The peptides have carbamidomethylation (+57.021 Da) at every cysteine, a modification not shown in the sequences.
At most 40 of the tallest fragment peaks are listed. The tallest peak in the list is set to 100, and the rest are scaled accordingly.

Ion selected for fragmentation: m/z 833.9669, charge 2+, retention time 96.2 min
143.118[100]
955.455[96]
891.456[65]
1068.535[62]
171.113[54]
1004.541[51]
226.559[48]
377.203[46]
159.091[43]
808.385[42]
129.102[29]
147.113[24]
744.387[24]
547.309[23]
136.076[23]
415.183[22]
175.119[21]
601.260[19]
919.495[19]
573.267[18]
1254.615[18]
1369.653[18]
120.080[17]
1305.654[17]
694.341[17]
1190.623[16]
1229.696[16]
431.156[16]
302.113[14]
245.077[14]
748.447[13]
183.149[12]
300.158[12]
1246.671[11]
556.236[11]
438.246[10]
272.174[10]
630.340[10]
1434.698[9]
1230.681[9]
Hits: {"[Gln->pyro-Glu]-QGIRPIVGDVVEFVR": "very likely"}
Modified residues: cyclisation to pyroglutamate on the N-terminus; Calculated monoisotopic mass: 1665.9202 Da; Precursor error: -0.6 ppm; Share of listed intensity explained: 10%; Bond coverage: 4 of 14; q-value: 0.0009
Ion assignments:
143.118[100] (unknown)
955.455[96] (unknown)
891.456[65] (unknown)
1068.535[62] (unknown)
171.113[54] (unknown)
1004.541[51] (unknown)
226.559[48] (unknown)
377.203[46] (unknown)
159.091[43] (unknown)
808.385[42] (unknown)
129.102[29] (unknown)
147.113[24] (unknown)
744.387[24] (unknown)
547.309[23] (unknown)
136.076[23] (unknown)
415.183[22] (unknown)
175.119[21] (y1+)
601.260[19] (unknown)
919.495[19] (b9+)
573.267[18] (unknown)
1254.615[18] (unknown)
1369.653[18] (unknown)
120.080[17] (imm. F)
1305.654[17] (unknown)
694.341[17] (unknown)
1190.623[16] (unknown)
1229.696[16] (y11+)
431.156[16] (unknown)
302.113[14] (unknown)
245.077[14] (unknown)
748.447[13] (y6+)
183.149[12] (unknown)
300.158[12] (unknown)
1246.671[11] (b12+)
556.236[11] (unknown)
438.246[10] (b4+)
272.174[10] (unknown)
630.340[10] (unknown)
1434.698[9] (unknown)
1230.681[9] (unknown)
Apparently also in the isolation window: GIEDWLFNM[Oxidation]GITEK, 2+, precursor 834.90. Ions: 147.11: y1+ | 171.11: b2+ | 300.16: b3+ | 377.20: y3+ | 415.18: b4+ | 547.31: y5+ | 601.26: b5+ | 694.34: y6+ | 808.39: y7+ | 955.46: y8+ | 1068.54: y9+ | 1254.62: y10+ | 1369.65: y11+

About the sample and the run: Sample source (organism): Fervidobacterium pennivorans DSM 9078. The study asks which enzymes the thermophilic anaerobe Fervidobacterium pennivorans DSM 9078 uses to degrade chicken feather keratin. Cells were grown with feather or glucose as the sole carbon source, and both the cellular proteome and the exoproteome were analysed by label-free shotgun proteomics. The sample: strain: DSM 9078; genome: CP003260. Proteolysis was carried out with trypsin. Spectrometer: Orbitrap Exploris 480.